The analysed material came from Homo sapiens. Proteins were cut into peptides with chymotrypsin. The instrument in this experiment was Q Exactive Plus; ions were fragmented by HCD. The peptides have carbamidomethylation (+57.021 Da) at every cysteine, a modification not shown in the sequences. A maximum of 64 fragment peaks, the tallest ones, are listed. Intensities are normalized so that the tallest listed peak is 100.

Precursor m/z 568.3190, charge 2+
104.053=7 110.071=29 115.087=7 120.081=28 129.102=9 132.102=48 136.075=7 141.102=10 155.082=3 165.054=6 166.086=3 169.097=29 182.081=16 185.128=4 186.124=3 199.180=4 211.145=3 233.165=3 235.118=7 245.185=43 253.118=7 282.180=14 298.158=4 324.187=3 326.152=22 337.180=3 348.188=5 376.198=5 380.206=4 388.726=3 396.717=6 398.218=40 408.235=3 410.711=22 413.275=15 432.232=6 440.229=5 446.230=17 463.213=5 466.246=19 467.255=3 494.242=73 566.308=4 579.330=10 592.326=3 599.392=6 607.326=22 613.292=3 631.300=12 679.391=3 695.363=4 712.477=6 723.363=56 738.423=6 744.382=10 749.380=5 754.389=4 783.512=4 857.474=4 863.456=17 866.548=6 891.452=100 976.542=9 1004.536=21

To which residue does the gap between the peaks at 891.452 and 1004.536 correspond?
gap=113.084; residue=leucine or isoleucine (L/I); residue mass=113.084

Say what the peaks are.
132.102 = y1+; 245.185 = y2+; 413.275 = y4+; 738.423 = y7+; 398.218 = b3+; 592.326 = b5+; 723.363 = b6+; 410.711 = b7++; 891.452 = b8+; 446.230 = b8++; 1004.536 = b9+; 380.206 = b3-H2O+; 233.165 = a2+; 863.456 = a8+; 976.542 = a9+; 141.102 = internal-PA-CO; 169.097 = internal-PA; 185.128 = internal-AL; 235.118 = internal-HP; 282.180 = internal-PAL; 326.152 = internal-PPM; 463.213 = internal-HPPM; 494.242 = internal-PPMPA; 607.326 = internal-PPMPAL; 104.053 = Imm-M; 110.071 = Imm-H; 120.081 = Imm-F

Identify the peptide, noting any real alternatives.
FLHPPMPALL 0.99